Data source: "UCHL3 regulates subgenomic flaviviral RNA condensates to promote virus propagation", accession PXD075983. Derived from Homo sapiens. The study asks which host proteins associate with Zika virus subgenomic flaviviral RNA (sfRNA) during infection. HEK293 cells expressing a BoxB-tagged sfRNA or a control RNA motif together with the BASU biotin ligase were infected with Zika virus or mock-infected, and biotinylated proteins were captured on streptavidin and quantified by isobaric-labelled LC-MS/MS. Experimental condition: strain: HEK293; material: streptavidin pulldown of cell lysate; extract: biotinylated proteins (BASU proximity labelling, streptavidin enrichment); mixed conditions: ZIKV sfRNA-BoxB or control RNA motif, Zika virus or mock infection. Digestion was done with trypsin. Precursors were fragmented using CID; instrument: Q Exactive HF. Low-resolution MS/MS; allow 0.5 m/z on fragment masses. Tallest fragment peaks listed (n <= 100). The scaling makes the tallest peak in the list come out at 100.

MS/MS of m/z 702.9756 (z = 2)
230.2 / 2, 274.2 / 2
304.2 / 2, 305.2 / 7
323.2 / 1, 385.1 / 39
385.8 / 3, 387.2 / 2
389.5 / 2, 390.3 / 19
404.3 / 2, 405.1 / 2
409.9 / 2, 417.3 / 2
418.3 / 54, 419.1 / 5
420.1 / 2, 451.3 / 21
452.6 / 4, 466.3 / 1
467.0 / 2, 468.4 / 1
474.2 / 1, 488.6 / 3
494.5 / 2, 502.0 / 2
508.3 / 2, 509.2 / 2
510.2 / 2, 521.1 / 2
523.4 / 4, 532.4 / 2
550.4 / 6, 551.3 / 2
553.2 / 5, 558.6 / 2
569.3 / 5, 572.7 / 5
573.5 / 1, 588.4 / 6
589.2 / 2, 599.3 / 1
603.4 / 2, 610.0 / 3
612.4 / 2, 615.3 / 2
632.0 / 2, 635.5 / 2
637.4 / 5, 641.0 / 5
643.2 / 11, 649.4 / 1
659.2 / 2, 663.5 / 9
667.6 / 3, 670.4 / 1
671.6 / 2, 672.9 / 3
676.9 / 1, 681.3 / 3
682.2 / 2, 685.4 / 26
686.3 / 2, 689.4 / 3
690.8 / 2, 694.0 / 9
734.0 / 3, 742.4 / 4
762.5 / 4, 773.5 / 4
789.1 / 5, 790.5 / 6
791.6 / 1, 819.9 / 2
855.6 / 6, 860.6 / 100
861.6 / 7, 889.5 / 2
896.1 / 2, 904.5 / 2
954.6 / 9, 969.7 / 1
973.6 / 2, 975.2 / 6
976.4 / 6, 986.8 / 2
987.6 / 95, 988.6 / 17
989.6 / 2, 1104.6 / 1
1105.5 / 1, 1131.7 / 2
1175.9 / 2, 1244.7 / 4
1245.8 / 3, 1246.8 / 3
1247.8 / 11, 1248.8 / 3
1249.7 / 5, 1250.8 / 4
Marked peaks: 451.3 y1, 550.4 y2, 663.5 y3, 762.5 y4, 987.6 y6, 418.3 b1, 742.4 b4, 855.6 b5, 954.6 b6, 390.3 a1, 694.0 parent-18^2, 551.3 y2 13C, 988.6 y6 13C
Peptide: (+304.21)-IPQVLVK(+304.21)
P(correct): 80%
Neutral mass: 1403.937 Da